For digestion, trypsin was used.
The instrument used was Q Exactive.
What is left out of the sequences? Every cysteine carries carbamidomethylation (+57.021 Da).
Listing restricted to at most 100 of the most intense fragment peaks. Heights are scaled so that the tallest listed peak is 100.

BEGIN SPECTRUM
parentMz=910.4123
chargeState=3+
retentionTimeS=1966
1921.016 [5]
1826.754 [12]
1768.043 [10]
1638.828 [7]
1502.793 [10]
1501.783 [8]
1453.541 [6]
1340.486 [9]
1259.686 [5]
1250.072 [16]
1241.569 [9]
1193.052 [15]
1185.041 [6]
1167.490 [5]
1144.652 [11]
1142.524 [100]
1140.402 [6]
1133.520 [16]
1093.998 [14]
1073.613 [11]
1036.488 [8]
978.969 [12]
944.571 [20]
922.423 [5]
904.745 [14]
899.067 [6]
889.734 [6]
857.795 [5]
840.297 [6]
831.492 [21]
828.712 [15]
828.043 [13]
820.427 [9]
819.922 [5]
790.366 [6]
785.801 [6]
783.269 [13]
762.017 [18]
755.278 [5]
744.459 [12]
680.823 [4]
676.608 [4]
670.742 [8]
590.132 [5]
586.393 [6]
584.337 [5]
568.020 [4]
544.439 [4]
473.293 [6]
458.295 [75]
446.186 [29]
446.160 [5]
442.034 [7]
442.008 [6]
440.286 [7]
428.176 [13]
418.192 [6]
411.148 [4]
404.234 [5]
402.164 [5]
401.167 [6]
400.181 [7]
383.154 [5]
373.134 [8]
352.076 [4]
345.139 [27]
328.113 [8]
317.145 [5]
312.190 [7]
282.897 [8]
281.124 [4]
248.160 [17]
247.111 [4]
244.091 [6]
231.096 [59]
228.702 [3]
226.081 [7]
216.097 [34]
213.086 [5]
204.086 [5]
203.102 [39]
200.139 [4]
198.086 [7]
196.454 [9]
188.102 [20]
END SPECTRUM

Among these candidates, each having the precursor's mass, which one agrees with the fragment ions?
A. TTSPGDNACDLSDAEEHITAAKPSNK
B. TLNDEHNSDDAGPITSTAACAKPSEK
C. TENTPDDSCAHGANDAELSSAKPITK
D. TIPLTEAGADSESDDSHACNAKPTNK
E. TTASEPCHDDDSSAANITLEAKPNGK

C fits best.

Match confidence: 0.99
Peak labels:
y2	248.160
y4	458.295
y5	586.393
y7	744.459
y8	831.492
y9	944.571
y10	1073.613
y11	1144.652
y12	1259.686
y15	1501.783
y16	1638.828
y16^2	819.922
y19^2	978.969
y20^2	1036.488
y21^2	1093.998
y22^2	1142.524
y23^2	1193.052
y24^2	1250.072
b2	231.096
b3	345.139
b4	446.186
y4-H2O	440.286
y22-H2O^2	1133.520
y24-NH3^2	1241.569
b2-H2O	213.086
b3-NH3	328.113
b4-H2O	428.176
b7-H2O	755.278
b14-NH3	1453.541
a2	203.102
a3	317.145
a4	418.192
prec-NH3^3	904.745
int. NT-CO	188.102
int. NT-H2O	198.086
int. AK	200.139
int. NT	216.097
int. EN-H2O	226.081
int. EN	244.091
int. PIT	312.190
y16^2 13C	820.427
y15 13C	1502.793